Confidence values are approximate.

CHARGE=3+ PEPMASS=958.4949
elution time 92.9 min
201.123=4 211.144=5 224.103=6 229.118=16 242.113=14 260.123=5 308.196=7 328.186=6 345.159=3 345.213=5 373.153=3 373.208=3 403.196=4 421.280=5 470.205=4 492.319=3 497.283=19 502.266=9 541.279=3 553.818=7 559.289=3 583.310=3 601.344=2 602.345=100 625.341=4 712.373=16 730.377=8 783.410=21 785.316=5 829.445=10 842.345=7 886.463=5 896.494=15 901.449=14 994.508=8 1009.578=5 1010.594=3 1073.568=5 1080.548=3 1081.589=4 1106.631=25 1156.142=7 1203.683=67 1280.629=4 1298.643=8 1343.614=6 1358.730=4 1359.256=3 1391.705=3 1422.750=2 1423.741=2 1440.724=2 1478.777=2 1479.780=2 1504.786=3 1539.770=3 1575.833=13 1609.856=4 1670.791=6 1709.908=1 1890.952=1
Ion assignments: 497.283 (y4) | 625.341 (y5) | 712.373 (y6) | 783.410 (y7) | 896.494 (y8) | 1009.578 (y9) | 1106.631 (y10) | 553.818 (y10++) | 1203.683 (y11) | 602.345 (y11++) | 1478.777 (y14) | 1575.833 (y15) | 1890.952 (y18) | 994.508 (y19++) | 229.118 (b2) | 328.186 (b3) | 583.310 (b6) | 730.377 (b7) | 829.445 (b8) | 886.463 (b9) | 1298.643 (b13) | 1670.791 (b17) | 1280.629 (b13-H2O) | 201.123 (a2) | 211.144 (internal PL) | 224.103 (internal PSG-H2O) | 242.113 (internal PSG) | 308.196 (internal PPL) | 373.153 (internal MPSG) | 403.196 (internal PGTF) | 421.280 (internal PPLL) | 470.205 (internal PSGMP) | 492.319 (internal PPLLA) | 502.266 (internal PGTFV) | 559.289 (internal PGTFVG) | 1479.780 (y14 isotope)
Ranking:
#1 VEVPGTFVGPPSMPSGMPPLLASQPQPR (secure)
Elemental formula: C129H205N33O37S2 | Calculated mass: 2872.4616 Da | Precursor error: +0.5 ppm | Intensity explained: 81% | Bond coverage: 17 of 27 | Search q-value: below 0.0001 | Source protein: Sal-like protein 4 (Sall4, Q8BX22) | Location: 847-874 | Protein's organism: Mus musculus | Measured neutral mass: 2872.463 Da | Order not shown by the fragments: V1-E2, P4-T6, P11-M13, S15-M17, P25-R28

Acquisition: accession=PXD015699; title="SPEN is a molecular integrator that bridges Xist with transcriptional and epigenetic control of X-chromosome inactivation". The biological material was derived from Mus musculus. Sample details: material: nuclear extract; extract: GFP-trap immunoprecipitate. The digest was prepared with trypsin. Instrument: Q Exactive HF-X (fragmentation by HCD).